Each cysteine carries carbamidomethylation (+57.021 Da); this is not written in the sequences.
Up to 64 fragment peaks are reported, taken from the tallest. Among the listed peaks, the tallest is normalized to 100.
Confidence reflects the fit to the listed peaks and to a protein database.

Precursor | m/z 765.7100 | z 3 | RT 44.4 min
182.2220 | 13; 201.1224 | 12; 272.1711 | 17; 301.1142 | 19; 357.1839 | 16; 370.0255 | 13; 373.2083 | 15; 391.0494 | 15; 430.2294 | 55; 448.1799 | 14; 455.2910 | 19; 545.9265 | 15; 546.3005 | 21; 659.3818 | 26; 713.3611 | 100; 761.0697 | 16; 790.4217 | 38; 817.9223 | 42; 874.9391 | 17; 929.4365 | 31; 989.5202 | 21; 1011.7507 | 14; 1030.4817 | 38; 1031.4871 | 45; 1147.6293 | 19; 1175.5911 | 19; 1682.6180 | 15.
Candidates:
* DGQFVNPFSKDAQAMLVNSAR, probability 0.90
Elemental formula: C99H155N29O32S
Mass error: -1.4 ppm
Explained intensity: 32%
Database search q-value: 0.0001
Organism: Chaetomium thermophilum
Residues whose order the peaks leave open: D1-Q3, P7-K10, D11-A12, Q13-A14, V17-R21
Fragment assignments: 817.9223 [y15²⁺], 790.4217 [y7], 659.3818 [y6], 546.3005 [y5], 989.5202 [y9], 301.1142 [b3], 1175.5911 [y11], 874.9391 [y16²⁺], 448.1799 [b4]

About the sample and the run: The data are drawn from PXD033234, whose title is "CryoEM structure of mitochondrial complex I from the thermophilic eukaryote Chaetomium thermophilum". Taxon: Thermochaetoides thermophila. Conditions of this sample: material: purified mitochondrial complex I. Peptides were generated by digestion with trypsin. Mass spectrometer: Orbitrap Fusion Lumos. Fragmentation method: HCD.